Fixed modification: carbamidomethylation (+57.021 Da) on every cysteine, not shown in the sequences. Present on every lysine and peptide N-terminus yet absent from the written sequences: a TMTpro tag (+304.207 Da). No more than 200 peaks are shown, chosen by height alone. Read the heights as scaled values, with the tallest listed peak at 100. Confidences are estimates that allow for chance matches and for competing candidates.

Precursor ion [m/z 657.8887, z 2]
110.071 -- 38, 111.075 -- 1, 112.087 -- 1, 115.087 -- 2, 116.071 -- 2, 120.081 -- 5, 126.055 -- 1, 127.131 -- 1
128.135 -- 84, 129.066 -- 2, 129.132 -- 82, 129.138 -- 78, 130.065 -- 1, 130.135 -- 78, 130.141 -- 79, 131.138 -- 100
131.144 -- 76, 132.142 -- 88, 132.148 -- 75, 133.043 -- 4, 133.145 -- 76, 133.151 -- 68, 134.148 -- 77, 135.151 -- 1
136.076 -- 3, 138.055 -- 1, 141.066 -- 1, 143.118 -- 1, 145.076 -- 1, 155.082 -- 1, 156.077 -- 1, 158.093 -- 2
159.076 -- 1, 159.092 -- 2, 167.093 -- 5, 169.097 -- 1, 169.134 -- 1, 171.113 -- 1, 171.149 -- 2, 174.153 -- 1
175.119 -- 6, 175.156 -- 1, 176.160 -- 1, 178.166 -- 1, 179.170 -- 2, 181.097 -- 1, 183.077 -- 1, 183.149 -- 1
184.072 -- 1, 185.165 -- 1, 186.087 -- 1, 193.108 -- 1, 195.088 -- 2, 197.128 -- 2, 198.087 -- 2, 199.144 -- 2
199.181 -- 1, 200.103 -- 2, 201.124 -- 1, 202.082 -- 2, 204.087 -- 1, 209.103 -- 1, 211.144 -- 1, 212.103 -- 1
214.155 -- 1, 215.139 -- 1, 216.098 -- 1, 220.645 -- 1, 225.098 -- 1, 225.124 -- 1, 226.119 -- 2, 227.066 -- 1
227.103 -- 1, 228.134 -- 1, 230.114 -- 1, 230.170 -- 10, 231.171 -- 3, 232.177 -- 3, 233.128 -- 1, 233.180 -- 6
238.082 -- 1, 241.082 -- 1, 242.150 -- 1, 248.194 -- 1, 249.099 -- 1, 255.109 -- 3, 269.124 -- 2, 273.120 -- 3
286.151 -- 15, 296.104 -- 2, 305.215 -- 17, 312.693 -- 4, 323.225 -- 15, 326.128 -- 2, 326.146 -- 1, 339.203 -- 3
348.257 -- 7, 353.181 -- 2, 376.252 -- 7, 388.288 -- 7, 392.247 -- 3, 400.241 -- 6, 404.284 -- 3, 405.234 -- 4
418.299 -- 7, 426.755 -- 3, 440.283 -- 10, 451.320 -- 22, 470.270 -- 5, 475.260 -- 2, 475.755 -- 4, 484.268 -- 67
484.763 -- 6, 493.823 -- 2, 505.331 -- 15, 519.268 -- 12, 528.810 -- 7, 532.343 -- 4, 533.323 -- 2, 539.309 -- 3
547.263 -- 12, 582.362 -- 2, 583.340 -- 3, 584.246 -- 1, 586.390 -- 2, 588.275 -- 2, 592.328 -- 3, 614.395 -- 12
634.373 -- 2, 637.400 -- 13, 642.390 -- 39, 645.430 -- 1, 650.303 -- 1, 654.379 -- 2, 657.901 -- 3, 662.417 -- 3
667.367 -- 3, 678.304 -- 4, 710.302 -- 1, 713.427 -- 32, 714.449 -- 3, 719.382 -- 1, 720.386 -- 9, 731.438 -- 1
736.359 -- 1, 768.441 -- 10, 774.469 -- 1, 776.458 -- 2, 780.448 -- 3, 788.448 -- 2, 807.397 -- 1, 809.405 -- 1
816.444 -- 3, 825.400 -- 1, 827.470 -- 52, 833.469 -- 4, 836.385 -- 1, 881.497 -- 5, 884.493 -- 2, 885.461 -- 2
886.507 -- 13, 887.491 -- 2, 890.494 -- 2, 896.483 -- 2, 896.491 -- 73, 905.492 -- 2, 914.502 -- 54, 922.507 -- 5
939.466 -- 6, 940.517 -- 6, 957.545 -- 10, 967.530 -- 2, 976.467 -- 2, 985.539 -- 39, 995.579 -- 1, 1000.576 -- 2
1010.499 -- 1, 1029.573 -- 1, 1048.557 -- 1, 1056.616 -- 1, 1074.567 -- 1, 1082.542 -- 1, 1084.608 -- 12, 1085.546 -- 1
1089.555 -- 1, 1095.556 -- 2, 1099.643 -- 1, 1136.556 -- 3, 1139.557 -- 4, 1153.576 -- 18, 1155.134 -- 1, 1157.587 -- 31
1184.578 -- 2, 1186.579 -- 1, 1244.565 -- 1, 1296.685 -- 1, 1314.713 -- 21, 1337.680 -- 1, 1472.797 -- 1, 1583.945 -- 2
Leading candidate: LSHANSAVVL
Assignment confidence: 0.99
Error: +0.0 ppm | Explained intensity: 75% | Cleavages seen: 8 of 9 | Neutral mass: 1313.763 Da | Specificity: one end was not made by the enzyme
Fragment annotation: 110.071: immonium H | 111.075: immonium H M+1 | 127.131: reporter | 128.135: reporter | 129.132: reporter | 129.138: reporter | 130.135: reporter | 130.141: reporter | 131.138: reporter | 131.144: reporter | 132.142: reporter | 132.148: reporter | 133.145: reporter | 133.151: reporter | 134.148: reporter | 135.151: reporter | 141.066: internal SA-H2O | 143.118: internal AV-CO | 158.093: internal AN-CO | 159.076: internal SA | 171.113: internal AV | 171.149: internal VV-CO | 184.072: internal NS-H2O | 186.087: internal AN | 199.144: internal VV | 202.082: internal NS | 209.103: internal HA | 225.098: internal SH | 231.171: y2 | 255.109: internal ANS-H2O | 273.120: internal ANS | 305.215: cleaved tag | 405.234: b5-H2O 2+ | 418.299: b1 | 484.268: b7-H2O 2+ | 484.763: b7-NH3 2+ | 505.331: b2 | 583.340: b9-H2O 2+ | 614.395: a3 | 642.390: b3 | 713.427: b4 | 827.470: b5 | 886.507: a6 | 896.491: b6-H2O | 914.502: b6 | 957.545: a7 | 967.530: b7-H2O | 985.539: b7 | 1056.616: a8 | 1084.608: b8

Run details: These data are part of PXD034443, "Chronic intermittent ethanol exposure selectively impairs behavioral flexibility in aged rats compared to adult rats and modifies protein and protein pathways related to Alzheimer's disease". The sample comes from Rattus norvegicus. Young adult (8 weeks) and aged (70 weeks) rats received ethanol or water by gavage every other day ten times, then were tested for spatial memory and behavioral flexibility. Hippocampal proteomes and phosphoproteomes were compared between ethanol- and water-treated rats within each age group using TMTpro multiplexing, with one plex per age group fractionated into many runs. Recorded for this sample: material: hippocampus; time: aged (70 weeks old at start); tmt mix: ethanol gavage and water gavage rats; fraction: 4. Peptides were generated by digestion with trypsin. Instrument: Q Exactive HF.